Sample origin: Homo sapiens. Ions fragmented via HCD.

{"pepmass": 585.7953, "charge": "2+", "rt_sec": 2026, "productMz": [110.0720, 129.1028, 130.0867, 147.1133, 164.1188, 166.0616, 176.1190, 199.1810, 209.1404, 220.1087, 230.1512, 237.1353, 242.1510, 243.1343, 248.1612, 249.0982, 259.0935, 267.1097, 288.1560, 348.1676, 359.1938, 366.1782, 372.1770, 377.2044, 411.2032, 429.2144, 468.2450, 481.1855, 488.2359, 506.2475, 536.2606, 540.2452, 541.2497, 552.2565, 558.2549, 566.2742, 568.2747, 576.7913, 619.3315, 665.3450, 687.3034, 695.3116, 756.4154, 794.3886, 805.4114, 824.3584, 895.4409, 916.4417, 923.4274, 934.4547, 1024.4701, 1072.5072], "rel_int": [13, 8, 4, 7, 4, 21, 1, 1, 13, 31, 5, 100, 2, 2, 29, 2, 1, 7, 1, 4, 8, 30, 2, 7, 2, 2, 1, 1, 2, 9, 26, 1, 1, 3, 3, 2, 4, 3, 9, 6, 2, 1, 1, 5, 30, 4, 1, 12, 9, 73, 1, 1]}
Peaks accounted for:
147.11	y1
248.16	y2
377.20	y3
506.25	y4
619.33	y5
805.41	y6
934.45	y7
536.26	y8²⁺
237.14	b2
366.18	b3
552.26	b4
665.35	b5
794.39	b6
923.43	b7
1024.47	b8
129.10	y1-H2O
130.09	y1-NH3
230.15	y2-H2O
359.19	y3-H2O
488.24	y4-H2O
916.44	y7-H2O
348.17	b3-H2O
209.14	a2
576.79	precursor-H2O²⁺
243.13	int. LE
249.10	int. HE-H2O
259.09	int. EE
267.11	int. HE
372.18	int. LEE
411.20	int. EWL-H2O
429.21	int. EWL
558.25	int. EWLE
566.27	int. HEWL
110.07	immonium H
Proposed peptide: VHEWLEETK (confidence 0.99)
Modified residues: none
Formula: C53H79N13O17
Monoisotopic mass: 1169.5717 Da
Precursor error: +3.7 ppm
Matched intensity: 84%
Backbone bonds with an ion: 8 of 8
From protein: Ras-related protein Rab-39B (RAB39B, Q96DA2)
Location: 100-108
Organism: Homo sapiens